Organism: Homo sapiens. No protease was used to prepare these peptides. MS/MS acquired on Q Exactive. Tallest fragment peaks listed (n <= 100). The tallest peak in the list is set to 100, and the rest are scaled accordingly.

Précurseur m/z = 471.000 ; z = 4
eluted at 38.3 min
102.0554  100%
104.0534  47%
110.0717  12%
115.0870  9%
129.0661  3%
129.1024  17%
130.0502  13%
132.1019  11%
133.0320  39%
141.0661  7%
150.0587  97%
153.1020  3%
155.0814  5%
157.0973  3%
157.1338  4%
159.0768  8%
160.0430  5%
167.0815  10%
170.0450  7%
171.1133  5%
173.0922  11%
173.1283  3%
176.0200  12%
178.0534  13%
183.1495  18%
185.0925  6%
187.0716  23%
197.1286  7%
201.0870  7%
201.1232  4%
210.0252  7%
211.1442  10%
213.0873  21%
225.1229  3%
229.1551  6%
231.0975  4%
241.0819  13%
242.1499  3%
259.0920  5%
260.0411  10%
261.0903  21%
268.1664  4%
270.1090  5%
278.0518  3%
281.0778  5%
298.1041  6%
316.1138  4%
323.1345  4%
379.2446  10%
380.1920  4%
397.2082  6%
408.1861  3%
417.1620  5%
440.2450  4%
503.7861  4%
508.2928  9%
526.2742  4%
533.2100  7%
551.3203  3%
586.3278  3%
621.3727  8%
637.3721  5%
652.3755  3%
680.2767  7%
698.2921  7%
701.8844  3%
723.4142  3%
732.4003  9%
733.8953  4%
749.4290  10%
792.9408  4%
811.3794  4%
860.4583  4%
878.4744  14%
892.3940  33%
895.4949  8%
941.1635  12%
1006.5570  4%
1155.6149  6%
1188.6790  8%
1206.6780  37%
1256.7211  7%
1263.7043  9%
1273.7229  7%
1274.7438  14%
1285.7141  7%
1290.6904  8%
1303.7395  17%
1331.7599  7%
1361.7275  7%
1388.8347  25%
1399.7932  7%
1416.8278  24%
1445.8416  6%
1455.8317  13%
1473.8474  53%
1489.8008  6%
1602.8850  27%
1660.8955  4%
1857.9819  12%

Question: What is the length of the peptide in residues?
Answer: Residues: 16.

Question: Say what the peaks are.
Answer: 150.0587 (y1 +M), 379.2446 (b3 +KLH), 508.2928 (b4 +E), 621.3727 (b5 +L), 749.4290 (b6 +Q), 878.4744 (b7 +E), 1006.5570 (b8 +K), 503.7861 (b8^2), 1206.6780 (b10 +LS), 1303.7395 (b11 +P), 652.3755 (b11^2), 1416.8278 (b12 +L), 1473.8474 (b13 +G), 1602.8850 (b14 +E), 261.0903 (y2-18), 732.4003 (b6-17), 860.4583 (b7-18), 551.3203 (b9-18^2), 1188.6790 (b10-18), 1285.7141 (b11-18), 1399.7932 (b12-17), 1455.8317 (b13-18), 792.9408 (b14-18^2), 1388.8347 (a12), 1445.8416 (a13), 268.1664 (internal-PLG), 298.1041 (internal-GEE-18), 316.1138 (internal-GEE), 380.1920 (internal-LHE), 397.2082 (internal-PLGE), 102.0554 (immonium E), 104.0534 (immonium M), 110.0717 (immonium H)

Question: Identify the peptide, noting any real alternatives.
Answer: KLHELQEKLSPLGEEM 0.99

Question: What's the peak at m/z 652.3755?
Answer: The ion b11^2 accounts for m/z 652.3755: the first 11 residues (KLHELQEKLSP), charge 2+.

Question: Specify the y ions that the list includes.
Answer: y1.

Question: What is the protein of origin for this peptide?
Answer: Apolipoprotein A-I (APOA1, P02647), residues 157 to 172.